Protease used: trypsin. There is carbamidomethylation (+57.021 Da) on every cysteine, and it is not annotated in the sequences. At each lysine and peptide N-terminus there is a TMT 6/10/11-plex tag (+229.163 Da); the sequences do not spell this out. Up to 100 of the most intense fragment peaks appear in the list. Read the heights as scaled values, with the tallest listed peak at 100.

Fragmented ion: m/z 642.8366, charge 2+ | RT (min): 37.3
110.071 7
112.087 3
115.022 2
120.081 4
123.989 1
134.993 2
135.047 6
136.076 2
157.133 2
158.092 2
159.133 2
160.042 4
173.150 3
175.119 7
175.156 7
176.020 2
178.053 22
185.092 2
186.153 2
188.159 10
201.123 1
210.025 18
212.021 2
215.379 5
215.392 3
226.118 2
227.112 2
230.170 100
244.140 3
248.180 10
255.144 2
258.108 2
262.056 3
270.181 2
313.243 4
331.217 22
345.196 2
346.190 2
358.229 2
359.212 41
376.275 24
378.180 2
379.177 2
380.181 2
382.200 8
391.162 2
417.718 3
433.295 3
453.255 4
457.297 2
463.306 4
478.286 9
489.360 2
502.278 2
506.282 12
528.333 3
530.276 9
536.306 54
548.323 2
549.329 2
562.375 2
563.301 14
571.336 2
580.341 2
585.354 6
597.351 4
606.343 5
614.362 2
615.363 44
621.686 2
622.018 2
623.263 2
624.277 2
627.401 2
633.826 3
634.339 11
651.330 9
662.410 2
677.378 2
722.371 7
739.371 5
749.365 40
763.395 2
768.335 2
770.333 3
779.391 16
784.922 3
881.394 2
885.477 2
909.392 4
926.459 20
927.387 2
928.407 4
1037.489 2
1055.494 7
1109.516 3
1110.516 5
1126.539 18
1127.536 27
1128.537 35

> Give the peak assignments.
120.081 (immonium F); 230.170 (cleaved tag); 331.217 (a1); 359.212 (b1); 376.275 (y1); 391.162 (FGAD internal); 478.286 (a2); 506.282 (b2); 536.306 (y2); 563.301 (b3); 606.343 (a4); 633.826 (p-H2O²⁺); 634.339 (b4); 651.330 (y3); 722.371 (y4); 749.365 (b5); 779.391 (y5); 909.392 (b6); 926.459 (y6)

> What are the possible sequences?
EFGADCK
P(correct): 99%
Not ruled out: none

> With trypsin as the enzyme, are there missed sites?
No, none.

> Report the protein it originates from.
Midkine (MDK, P21741), residues 79 to 85.

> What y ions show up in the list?
y1, y2, y3, y4, y5 and y6.

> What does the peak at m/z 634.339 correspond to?
m/z 634.339 = b4; the first 4 residues (EFGA), charge 1+.